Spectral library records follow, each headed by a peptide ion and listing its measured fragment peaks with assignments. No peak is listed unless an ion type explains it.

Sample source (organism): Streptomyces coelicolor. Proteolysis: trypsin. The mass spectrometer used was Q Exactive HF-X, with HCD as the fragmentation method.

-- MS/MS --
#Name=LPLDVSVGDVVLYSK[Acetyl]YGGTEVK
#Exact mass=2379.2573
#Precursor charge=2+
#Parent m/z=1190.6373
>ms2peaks
183.1491/19(a(2)) 211.1437/27(b(2)) 326.1706/100(int PLD) 425.2392/35(int PLDV)
439.2547/54(b(4)) 510.3291/21(a(5)) 538.3237/16(b(5)) 590.3147/21(y(6))
607.3474/12(b(6)-H2O) 625.3547/11(b(6)) 753.3749/18(y(7)) 1010.5194/19(y(9))
1173.5782/11(y(10)) 1286.6624/11(y(11)) 1656.8492/9(y(15))
Est. probability: 98%

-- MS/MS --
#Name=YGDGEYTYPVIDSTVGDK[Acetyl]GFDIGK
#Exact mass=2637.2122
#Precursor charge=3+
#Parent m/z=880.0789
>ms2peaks
120.0808/14(imm. F) 126.0914/67(imm. K(ac)-NH3) 129.1022/31(y(1)-H2O) 136.0756/63(imm. Y)
147.1127/19(y(1)) 169.1333/27(int PV-CO) 186.1233/15(y(2)-H2O) 197.1281/31(int PV)
204.1339/92(y(2)) 229.1172/22(int ID) 317.2177/38(y(3)) 343.1607/22(int GDK[Acetyl])
425.2393/54(int PVID) 432.2449/30(y(4)) 490.2290/19(int DK[Acetyl]GF) 522.1819/18(b(5))
636.3347/47(y(6)) 768.2802/24(b(7)-H2O) 786.2886/15(b(7)) 806.4415/29(y(7))
931.3442/28(b(8)-H2O) 949.3559/34(b(8)) 978.4892/100(y(9)) 1077.5558/25(y(10))
Est. probability: 99%

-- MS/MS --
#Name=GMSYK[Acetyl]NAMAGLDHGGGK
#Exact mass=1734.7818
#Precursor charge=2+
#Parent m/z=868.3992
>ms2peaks
110.0715/10(imm. H) 126.0913/100(imm. K(ac)-NH3) 129.1020/14(y(1)-H2O) 136.0756/55(imm. Y)
143.1175/13(imm. K(ac)) 161.0740/13(a(2)) 186.1233/26(y(2)-H2O) 189.0689/26(b(2))
258.0900/15(b(3)-H2O) 261.1544/9(y(3)) 276.1004/27(b(3)) 285.1551/16(int K[Acetyl]N)
318.1772/40(y(4)) 334.1756/14(int YK[Acetyl]) 356.1913/11(int K[Acetyl]NA) 421.1514/9(b(4)-H2O)
421.2083/15(int SYK[Acetyl]) 455.2351/67(y(5)) 570.2625/25(y(6)) 649.3188/11(y(13) 2+)
722.3552/10(y(8)-H2O) 740.3669/55(y(8)) 777.3169/9(b(7)-NH3) 811.4041/66(y(9))
942.4456/55(y(10)) 1013.4814/41(y(11)) 1110.5079/14(y(12)-NH3) 1127.5247/67(y(12))
1297.6267/19(y(13))
Est. probability: 99%

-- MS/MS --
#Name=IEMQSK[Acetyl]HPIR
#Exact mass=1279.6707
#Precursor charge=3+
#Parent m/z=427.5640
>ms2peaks
101.0712/19(imm. Q) 102.0552/11(imm. E) 104.0530/38(imm. M) 110.0713/27(imm. H)
126.0913/37(imm. K(ac)-NH3) 175.1186/38(y(1)) 215.1387/60(a(2)) 243.1333/32(b(2))
260.1053/15(int MQ) 261.6606/5(y(4) 2+) 288.2025/6(y(2)) 346.7118/4(y(5) 2+)
385.2548/100(y(3)) 390.2273/11(y(6) 2+) 395.2018/6(int SK[Acetyl]H) 445.2530/21(y(7)-H2O 2+)
445.7481/34(y(7)-NH3 2+) 519.7794/20(y(8) 2+) 522.3138/49(y(4)) 575.2955/18(y(9)-H2O 2+)
584.2985/5(y(9) 2+) 692.4225/16(y(5)) 779.4501/76(y(6)) 890.4841/8(y(7)-NH3)
907.5077/27(y(7))
Est. probability: 99%